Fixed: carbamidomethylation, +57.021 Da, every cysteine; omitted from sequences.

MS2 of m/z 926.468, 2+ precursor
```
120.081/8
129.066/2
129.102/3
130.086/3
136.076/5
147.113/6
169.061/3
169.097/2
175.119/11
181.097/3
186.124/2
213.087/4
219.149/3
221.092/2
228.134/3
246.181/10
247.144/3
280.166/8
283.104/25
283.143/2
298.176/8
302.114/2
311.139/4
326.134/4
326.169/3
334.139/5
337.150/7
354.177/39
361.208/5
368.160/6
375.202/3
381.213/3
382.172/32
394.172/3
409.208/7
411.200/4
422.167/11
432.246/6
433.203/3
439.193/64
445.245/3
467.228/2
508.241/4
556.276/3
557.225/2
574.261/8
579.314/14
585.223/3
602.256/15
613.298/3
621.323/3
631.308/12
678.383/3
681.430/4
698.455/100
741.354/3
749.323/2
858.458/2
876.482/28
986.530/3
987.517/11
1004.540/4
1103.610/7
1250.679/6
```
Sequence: (-17.03)-QGNVGYFVQPTVFADVK
Probability correct: 0.99
Lower-ranked matches: none found
Calculated monoisotopic mass: 1850.9203 Da; Bonds covered: 14 of 16; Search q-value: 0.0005; Neutral mass: 1850.921 Da; Order not shown by the fragments: Q1-G2, P10-T11
Assigned peaks: 120.081 imm F | 129.102 y1-H2O | 130.086 y1-NH3 | 136.076 imm Y | 147.113 y1 | 169.061 b2 | 219.149 internal FV-CO | 221.092 internal GY | 228.134 internal VQ | 246.181 y2 | 247.144 internal FV | 280.166 internal PTV-H2O | 283.104 b3 | 283.143 internal YF-CO | 298.176 internal PTV | 311.139 internal YF | 334.139 internal FAD | 354.177 a4 | 361.208 y3 | 368.160 internal GYF | 375.202 internal FVQ | 382.172 b4 | 411.200 a5 | 422.167 b5-NH3 | 432.246 y4 | 439.193 b5 | 445.245 internal PTVF | 467.228 internal VGYF | 574.261 a6 | 579.314 y5 | 602.256 b6 | 631.308 internal PTVFAD | 678.383 y6 | 749.323 b7 | 876.482 y8 | 986.530 y9-H2O | 987.517 y9-NH3 | 1004.540 y9 | 1103.610 y10 | 1250.679 y11

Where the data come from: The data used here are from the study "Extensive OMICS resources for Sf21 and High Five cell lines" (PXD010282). The study's record names Spodoptera frugiperda and Trichoplusia ni. Experimental condition: strain: Sf21; material: cells; extract: tryptic peptides, high pH reversed-phase prefractionated; method: MaxQuant Andromeda peak list, HCD FTMS. The digest was prepared with trypsin. Fragment m/z values are singly charged equivalents where a charge could be assigned, and as recorded otherwise.